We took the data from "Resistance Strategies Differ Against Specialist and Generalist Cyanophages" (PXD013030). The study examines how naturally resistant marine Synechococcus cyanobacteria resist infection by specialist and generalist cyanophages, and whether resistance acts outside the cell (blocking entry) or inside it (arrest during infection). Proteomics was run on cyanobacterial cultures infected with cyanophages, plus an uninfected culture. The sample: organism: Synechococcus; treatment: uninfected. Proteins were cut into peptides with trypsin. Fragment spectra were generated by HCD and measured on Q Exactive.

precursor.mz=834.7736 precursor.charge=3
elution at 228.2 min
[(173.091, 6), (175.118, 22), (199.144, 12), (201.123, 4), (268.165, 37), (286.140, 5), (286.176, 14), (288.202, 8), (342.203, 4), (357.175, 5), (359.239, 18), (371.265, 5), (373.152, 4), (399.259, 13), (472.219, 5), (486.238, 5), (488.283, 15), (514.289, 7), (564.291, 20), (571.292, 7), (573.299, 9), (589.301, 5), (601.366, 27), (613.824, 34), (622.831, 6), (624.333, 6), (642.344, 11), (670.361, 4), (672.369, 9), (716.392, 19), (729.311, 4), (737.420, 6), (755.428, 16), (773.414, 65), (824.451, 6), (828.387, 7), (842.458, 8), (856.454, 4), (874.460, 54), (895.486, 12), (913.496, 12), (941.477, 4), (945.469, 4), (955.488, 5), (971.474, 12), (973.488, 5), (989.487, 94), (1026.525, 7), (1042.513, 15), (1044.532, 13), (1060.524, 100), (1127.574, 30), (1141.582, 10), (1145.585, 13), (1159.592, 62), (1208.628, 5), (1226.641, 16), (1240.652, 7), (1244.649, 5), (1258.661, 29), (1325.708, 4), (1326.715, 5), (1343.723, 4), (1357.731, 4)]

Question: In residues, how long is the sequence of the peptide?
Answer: The peptide is 24 residues long.

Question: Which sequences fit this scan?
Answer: ATLLDQLSAMTVVVADTGDLEAIR - 0.99

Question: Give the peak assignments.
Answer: 1060.524 -> y10, 989.487 -> y9, 773.414 -> y7, 1159.592 -> y11, 874.460 -> y8, 268.165 -> b3-H2O, 1127.574 -> b11-H2O, 1258.661 -> y12, 601.366 -> y5, 175.118 -> y1, 716.392 -> y6, 359.239 -> y3, 755.428 -> b7, 1226.641 -> b12-H2O, 488.283 -> y4, 1042.513 -> y10-H2O, 286.176 -> b3, 399.259 -> b4, 1044.532 -> b10, 1145.585 -> b11, 913.496 -> b9, 895.486 -> b9-H2O, 971.474 -> y9-H2O, 199.144 -> int. VV, 642.344 -> b6, 1141.582 -> y11-H2O, 288.202 -> y2, 842.458 -> b8, 1240.652 -> y12-H2O, 1026.525 -> b10-H2O, 571.292 -> y11-H2O 2+, 514.289 -> b5, 737.420 -> b7-H2O, 824.451 -> b8-H2O, 173.091 -> b2, 624.333 -> b6-H2O, 371.265 -> a4, 1244.649 -> b12, 286.140 -> int. VAD, 486.238 -> y9-H2O 2+, 1326.715 -> b13-H2O iso1, 357.175 -> int. LDQ, 201.123 -> int. LS, 856.454 -> y8-H2O, 1343.723 -> b13, 1325.708 -> b13-H2O, 342.203 -> int. LLD, 1357.731 -> y13, 670.361 -> y13-H2O 2+

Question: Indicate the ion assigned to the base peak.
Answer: m/z 1060.524 represents y10, namely the last 10 residues (ADTGDLEAIR), charge 1+.